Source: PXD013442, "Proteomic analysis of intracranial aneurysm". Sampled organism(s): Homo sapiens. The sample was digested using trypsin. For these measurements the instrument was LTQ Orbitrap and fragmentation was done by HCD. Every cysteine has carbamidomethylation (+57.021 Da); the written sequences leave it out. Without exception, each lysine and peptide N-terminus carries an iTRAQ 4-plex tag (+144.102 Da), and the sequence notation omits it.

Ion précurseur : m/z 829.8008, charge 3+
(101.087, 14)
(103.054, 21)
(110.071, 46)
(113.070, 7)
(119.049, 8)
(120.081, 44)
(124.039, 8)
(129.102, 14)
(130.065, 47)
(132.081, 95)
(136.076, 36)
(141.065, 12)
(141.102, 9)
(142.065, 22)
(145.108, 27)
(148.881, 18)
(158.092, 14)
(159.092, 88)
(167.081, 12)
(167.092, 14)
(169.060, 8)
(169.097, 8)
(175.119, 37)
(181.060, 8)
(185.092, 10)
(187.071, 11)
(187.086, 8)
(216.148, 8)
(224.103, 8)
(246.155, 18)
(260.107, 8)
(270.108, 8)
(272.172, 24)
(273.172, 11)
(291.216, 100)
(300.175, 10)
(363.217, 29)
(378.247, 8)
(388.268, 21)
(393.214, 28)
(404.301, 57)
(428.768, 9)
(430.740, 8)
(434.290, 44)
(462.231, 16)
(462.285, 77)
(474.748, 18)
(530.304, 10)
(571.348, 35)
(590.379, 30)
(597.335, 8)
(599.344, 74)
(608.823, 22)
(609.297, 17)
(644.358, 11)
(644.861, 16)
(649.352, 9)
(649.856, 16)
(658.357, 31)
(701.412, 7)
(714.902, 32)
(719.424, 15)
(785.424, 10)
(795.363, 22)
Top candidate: QLSSSGRPTASVIPSGVEWIK (90%)
Calculated mass: 2486.3737 Da | Precursor mass error: +2.8 ppm | Bond coverage: 9 of 20 | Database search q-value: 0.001 | Organism: Homo sapiens | Order not shown by the fragments: L2-R7, P8-S11, P14-V17
Labelled peaks:
(101.087, 14) unassigned
(103.054, 21) unassigned
(110.071, 46) unassigned
(113.070, 7) unassigned
(119.049, 8) unassigned
(120.081, 44) unassigned
(124.039, 8) unassigned
(129.102, 14) unassigned
(130.065, 47) unassigned
(132.081, 95) unassigned
(136.076, 36) unassigned
(141.065, 12) unassigned
(141.102, 9) unassigned
(142.065, 22) unassigned
(145.108, 27) whole tag
(148.881, 18) unassigned
(158.092, 14) unassigned
(159.092, 88) imm W
(167.081, 12) unassigned
(167.092, 14) unassigned
(169.060, 8) unassigned
(169.097, 8) unassigned
(175.119, 37) unassigned
(181.060, 8) unassigned
(185.092, 10) unassigned
(187.071, 11) unassigned
(187.086, 8) unassigned
(216.148, 8) unassigned
(224.103, 8) unassigned
(246.155, 18) unassigned
(260.107, 8) unassigned
(270.108, 8) unassigned
(272.172, 24) unassigned
(273.172, 11) b1+
(291.216, 100) y1+
(300.175, 10) unassigned
(363.217, 29) unassigned
(378.247, 8) unassigned
(388.268, 21) unassigned
(393.214, 28) unassigned
(404.301, 57) y2+
(428.768, 9) unassigned
(430.740, 8) b7++
(434.290, 44) unassigned
(462.231, 16) unassigned
(462.285, 77) unassigned
(474.748, 18) unassigned
(530.304, 10) y8++
(571.348, 35) unassigned
(590.379, 30) y3+
(597.335, 8) unassigned
(599.344, 74) unassigned
(608.823, 22) b11++
(609.297, 17) unassigned
(644.358, 11) unassigned
(644.861, 16) unassigned
(649.352, 9) b12-H2O++
(649.856, 16) unassigned
(658.357, 31) b12++
(701.412, 7) y4-H2O+
(714.902, 32) b13++
(719.424, 15) y4+
(785.424, 10) unassigned
(795.363, 22) unassigned